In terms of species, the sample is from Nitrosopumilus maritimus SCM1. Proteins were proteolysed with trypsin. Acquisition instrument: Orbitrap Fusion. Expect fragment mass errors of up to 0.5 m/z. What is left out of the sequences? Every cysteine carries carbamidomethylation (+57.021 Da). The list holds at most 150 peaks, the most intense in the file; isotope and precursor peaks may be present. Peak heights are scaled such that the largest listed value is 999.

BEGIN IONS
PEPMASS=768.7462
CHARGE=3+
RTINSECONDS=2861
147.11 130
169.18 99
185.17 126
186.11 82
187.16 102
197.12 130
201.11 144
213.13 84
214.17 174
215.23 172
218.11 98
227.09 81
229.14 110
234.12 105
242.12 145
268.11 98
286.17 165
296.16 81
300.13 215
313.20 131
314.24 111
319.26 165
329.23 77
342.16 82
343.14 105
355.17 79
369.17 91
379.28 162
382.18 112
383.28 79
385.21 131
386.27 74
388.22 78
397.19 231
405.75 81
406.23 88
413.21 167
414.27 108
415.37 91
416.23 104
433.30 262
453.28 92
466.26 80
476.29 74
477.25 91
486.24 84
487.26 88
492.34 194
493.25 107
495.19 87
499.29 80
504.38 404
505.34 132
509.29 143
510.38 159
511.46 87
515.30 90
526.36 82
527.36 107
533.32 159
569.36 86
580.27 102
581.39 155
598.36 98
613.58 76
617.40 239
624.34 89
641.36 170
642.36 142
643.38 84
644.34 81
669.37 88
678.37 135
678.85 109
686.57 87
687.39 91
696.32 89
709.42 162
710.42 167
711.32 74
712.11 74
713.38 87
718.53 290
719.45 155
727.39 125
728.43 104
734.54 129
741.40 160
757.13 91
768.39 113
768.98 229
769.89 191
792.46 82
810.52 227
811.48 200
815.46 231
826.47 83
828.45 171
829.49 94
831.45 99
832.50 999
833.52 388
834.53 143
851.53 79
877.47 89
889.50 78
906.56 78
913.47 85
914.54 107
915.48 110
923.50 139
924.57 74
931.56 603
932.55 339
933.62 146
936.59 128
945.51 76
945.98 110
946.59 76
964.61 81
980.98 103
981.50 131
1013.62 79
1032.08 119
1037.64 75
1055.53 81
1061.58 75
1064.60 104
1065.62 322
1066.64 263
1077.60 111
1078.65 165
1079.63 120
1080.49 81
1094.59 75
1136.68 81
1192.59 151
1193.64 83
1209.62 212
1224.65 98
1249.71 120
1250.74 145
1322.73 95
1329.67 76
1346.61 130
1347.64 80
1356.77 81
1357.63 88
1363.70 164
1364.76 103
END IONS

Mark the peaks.
832.50 y8
931.56 y9
504.38 y5
833.52 y8 13C
932.55 y9 13C
718.53 y7
433.30 y4
617.40 y6
815.46 y8-NH3
810.52 b8-H2O
214.17 a2
828.45 b8
710.42 b7-NH3
319.26 y3
1078.65 y10
1363.70 y13
709.42 b7-H2O
510.38 b5-NH3
719.45 y7 13C
581.39 b6-NH3
1192.59 y11
242.12 b2
505.34 y5 13C
313.20 b3
147.11 y1
936.59 b18(2+)
727.39 b7
1249.71 y12
1032.08 y20(2+)
527.36 b5
914.54 y9-NH3
416.23 y4-NH3
1364.76 y13 13C
218.11 y2
598.36 b6
829.49 b8 13C
687.39 b13(2+)
487.26 y5-NH3
1193.64 y11 13C
1055.53 b10
296.16 b3-NH3
466.26 y9(2+)
889.50 y17(2+)
1061.58 y10-NH3
1037.64 b10-H2O
1094.59 b11-H2O
711.32 b7-NH3 13C

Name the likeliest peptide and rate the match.
QLATLAETINGNFVNTIANTAK (secure)